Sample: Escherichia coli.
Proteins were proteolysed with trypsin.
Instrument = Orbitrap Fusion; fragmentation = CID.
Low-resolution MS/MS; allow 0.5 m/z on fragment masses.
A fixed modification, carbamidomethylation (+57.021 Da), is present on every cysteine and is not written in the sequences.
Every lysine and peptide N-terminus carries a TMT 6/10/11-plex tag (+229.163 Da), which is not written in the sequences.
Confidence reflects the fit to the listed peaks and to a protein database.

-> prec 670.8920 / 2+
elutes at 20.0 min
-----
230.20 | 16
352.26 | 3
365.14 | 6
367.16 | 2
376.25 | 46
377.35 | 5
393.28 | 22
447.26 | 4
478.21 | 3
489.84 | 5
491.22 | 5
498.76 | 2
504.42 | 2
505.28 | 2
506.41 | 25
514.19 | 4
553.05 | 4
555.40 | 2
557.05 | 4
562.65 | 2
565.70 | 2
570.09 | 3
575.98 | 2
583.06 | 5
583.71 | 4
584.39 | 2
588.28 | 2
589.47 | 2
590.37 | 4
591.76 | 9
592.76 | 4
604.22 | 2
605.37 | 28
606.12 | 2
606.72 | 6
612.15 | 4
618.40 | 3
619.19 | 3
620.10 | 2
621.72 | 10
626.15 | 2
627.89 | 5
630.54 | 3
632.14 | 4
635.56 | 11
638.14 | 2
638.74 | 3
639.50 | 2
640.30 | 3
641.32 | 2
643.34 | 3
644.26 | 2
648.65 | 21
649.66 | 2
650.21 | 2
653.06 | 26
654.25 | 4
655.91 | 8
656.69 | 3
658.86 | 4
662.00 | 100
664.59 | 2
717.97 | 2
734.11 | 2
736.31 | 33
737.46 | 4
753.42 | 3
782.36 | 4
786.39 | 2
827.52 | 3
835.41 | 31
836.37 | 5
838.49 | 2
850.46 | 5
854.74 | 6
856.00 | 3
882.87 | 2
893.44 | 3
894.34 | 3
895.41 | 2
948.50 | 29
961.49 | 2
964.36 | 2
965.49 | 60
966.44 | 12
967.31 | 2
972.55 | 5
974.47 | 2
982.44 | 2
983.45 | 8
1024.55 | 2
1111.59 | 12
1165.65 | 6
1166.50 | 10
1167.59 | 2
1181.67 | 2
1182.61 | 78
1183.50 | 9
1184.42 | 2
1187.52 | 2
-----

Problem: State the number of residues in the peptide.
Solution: 7 amino acid residues.

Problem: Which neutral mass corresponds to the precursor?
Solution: The value is 1339.769 Da, the product of (m/z − 1.00728) and 2.

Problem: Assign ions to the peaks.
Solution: [(376.25, "y1"), (491.22, "y2"), (736.31, "y4"), (835.41, "y5"), (948.50, "y6"), (393.28, "b1"), (506.41, "b2"), (850.46, "b5"), (965.49, "b6"), (365.14, "a1"), (478.21, "a2"), (605.37, "y3 or b3"), (662.00, "precursor-H2O^2+"), (377.35, "y1 iso1"), (737.46, "y4 iso1"), (836.37, "y5 iso1"), (966.44, "b6 iso1")]

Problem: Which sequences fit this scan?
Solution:
  YIVMNDK, 98%